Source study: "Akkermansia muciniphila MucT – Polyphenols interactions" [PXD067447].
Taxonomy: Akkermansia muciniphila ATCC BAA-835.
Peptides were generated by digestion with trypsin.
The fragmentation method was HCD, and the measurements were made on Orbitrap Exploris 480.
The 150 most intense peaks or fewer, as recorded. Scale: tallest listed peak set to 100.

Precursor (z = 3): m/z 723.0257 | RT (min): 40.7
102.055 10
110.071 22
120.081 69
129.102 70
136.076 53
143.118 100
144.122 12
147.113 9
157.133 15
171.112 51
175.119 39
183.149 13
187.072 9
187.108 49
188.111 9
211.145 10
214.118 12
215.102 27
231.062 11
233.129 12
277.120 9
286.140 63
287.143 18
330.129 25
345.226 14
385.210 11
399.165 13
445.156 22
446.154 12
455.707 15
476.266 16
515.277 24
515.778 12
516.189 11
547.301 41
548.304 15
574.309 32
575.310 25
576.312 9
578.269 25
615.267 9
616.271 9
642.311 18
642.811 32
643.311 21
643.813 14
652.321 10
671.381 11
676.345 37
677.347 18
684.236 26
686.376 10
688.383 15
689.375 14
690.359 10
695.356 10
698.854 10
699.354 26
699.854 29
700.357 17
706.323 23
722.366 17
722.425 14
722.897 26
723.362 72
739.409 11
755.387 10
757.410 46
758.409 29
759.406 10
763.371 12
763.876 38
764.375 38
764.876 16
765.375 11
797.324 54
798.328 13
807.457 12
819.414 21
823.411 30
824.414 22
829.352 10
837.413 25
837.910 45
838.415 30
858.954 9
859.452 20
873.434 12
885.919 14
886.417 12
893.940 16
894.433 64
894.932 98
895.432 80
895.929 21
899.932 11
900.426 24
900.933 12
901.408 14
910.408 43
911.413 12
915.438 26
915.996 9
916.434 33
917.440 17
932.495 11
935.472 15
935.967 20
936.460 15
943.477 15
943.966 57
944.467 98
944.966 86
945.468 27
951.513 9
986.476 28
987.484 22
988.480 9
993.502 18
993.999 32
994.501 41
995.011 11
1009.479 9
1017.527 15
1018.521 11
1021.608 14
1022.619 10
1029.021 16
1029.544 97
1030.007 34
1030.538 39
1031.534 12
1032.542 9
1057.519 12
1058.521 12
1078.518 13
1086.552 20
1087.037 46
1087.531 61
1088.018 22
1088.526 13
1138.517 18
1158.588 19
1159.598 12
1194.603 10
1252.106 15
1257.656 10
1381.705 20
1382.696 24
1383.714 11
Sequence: HGDECAALLVEPLLQGSAGMR, probability 0.99
Formula: C91H151N27O30S2
Error: -0.4 ppm
Share of listed intensity explained: 24%
Backbone bonds with an ion: 10 of 20
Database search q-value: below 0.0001
Protein match: Adenosylmethionine-8-amino-7-oxononanoate aminotransferase (bioA, B2UNW1)
Residues: 210-230
Organism: Akkermansia muciniphila
Order taken from the database: H1-A7, G16-M20
Labelled peaks:
102.055	immonium E
110.071	immonium H
175.119	y1
399.165	b8++
455.707	b9++
515.277	y10++
515.778	y10++ isotope
578.269	y6
684.236	b7
706.323	y7
797.324	b8
798.328	b8 isotope
819.414	y8
893.940	b18-H2O++
894.433	b18-NH3++
894.932	b18-NH3++ isotope
895.432	b18-NH3++ 2nd isotope
895.929	b18-NH3++ 3rd isotope
910.408	b9
911.413	b9 isotope
932.495	y9
1009.479	b10
1029.544	y10
1030.538	y10 isotope
1031.534	y10 2nd isotope
1032.542	y10 3rd isotope
1138.517	b11
1158.588	y11
1159.598	y11 isotope
1257.656	y12